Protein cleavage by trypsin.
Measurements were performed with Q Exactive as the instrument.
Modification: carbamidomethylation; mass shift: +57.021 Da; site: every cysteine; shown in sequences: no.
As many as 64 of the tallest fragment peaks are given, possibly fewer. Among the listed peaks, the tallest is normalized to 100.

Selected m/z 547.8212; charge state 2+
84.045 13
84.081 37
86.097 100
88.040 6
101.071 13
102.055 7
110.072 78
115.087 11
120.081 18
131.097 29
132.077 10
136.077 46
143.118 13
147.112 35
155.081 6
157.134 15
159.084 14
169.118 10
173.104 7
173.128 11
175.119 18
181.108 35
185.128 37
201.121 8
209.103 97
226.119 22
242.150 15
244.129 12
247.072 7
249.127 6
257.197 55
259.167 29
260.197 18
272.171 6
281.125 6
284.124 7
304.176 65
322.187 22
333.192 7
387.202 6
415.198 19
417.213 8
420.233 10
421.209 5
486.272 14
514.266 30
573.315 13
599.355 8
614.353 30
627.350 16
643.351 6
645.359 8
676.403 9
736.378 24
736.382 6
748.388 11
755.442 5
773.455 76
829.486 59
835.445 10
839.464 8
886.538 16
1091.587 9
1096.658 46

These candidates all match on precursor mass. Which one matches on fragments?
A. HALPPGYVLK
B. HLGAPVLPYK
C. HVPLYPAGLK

Select A (HALPPGYVLK).

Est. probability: 0.99
Peak annotations:
m/z 86.097: imm(L/I)
m/z 209.103: b2
m/z 110.072: imm(H)
m/z 773.455: y7
m/z 304.176: b3-H2O
m/z 136.077: imm(Y)
m/z 185.128: int(AL)
m/z 84.081: imm(K-NH3)
m/z 181.108: a2
m/z 147.112: y1
m/z 514.266: int(PPGYV)
m/z 736.378: b7
m/z 322.187: b3
m/z 415.198: int(PPGY)
m/z 260.197: y2
m/z 627.350: int(PPGYVL)
m/z 886.538: y8
m/z 157.134: int(AL-CO)
m/z 573.315: b6
m/z 835.445: b8
m/z 676.403: y6
m/z 417.213: int(PGYV)
m/z 155.081: int(PG)